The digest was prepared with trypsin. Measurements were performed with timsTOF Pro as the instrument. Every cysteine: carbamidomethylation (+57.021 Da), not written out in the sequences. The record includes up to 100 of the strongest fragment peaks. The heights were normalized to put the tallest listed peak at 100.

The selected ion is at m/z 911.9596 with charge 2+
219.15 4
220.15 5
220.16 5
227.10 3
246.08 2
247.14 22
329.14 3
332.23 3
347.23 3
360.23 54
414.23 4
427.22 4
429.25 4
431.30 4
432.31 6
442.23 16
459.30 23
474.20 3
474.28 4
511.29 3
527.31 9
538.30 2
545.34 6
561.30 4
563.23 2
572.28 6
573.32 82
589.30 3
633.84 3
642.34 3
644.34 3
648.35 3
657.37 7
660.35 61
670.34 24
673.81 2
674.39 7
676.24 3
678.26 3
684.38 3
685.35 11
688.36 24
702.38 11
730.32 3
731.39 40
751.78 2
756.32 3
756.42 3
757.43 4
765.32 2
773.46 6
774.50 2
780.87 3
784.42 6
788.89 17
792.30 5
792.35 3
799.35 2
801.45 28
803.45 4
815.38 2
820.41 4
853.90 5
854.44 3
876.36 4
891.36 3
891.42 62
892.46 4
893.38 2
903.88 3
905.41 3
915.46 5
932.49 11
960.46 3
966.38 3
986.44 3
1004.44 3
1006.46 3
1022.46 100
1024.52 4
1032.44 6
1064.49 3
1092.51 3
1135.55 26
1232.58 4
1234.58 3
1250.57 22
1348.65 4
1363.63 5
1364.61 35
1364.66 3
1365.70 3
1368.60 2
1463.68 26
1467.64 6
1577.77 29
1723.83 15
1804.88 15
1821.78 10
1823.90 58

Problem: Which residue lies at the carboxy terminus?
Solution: The residue is lysine (K).

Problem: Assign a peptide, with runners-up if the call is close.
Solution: VFLVNDIMCASPESLK - almost certain

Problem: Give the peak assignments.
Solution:
219.15,a2
227.10,internal-PE
247.14,b2
332.23,a3
347.23,y3
360.23,b3
427.22,internal-PESL
431.30,a4
442.23,internal-LVND
459.30,b4
474.20,internal-NDIM
573.32,y5
642.34,y6-H2O
660.35,y6
673.81,y12-H2O^2+
688.36,b6
731.39,y7
773.46,a7
784.42,b7-NH3
788.89,y14^2+
801.45,b7
853.90,y15-NH3^2+
891.42,y8
915.46,b8-NH3
932.49,b8
1004.44,y9-H2O
1022.46,y9
1092.51,b9
1135.55,y10
1232.58,b11-H2O
1250.57,b11
1364.61,y12
1463.68,y13
1723.83,y15

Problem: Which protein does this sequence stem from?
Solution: LRRCT domain-containing protein (A0A673YVB2, Salmo trutta), residues 303 to 318.

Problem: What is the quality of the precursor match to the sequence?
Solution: By calculation the m/z is 911.9575, which means an error of +2.3 ppm.

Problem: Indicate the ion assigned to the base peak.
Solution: The peak at m/z 1022.46 is y9: the last 9 residues (MCASPESLK), charge 1+.